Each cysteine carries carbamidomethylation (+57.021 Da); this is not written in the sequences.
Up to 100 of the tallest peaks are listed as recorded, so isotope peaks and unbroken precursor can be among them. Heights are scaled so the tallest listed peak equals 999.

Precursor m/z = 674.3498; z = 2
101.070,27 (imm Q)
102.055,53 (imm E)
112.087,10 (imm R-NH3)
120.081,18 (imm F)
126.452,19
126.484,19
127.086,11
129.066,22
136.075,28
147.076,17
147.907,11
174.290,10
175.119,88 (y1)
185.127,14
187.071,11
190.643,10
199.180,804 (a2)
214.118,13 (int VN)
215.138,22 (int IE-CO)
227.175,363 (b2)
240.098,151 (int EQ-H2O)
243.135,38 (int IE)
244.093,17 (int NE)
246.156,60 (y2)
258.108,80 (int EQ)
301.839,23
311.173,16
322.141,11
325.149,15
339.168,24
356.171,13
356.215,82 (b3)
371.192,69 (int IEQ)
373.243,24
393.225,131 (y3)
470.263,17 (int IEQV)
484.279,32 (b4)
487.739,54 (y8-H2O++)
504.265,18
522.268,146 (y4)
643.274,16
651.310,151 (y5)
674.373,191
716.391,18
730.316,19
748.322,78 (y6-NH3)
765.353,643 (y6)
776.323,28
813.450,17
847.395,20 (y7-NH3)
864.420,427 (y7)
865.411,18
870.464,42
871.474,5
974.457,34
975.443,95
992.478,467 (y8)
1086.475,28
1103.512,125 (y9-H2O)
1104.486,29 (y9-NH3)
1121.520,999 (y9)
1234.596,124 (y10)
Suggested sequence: IIEQVNEEFAR
ID confidence: secure
Mods: none
Chemical formula: C59H94N16O20
Theoretical neutral mass: 1346.6830 Da
Error: +1.5 ppm
Matched intensity: 87%
Bonds covered: 10 of 10
Source protein: Altered inheritance of mitochondria protein 24, mitochondrial (SMACR_07712, A0A8S9A190)
Location: 414-424
Measured neutral mass: 1346.685 Da

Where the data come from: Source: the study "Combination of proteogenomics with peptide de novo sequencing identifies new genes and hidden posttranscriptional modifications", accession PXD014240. The sample under study is from Sordaria macrospora. The sample: strain: R19027 (wild type); genotype: wild type; genome: PRJNA391581; material: mycelium; time: 7 days; medium: BMM liquid medium; method: trypsin digestion, pH 8. Protease for the digest: trypsin.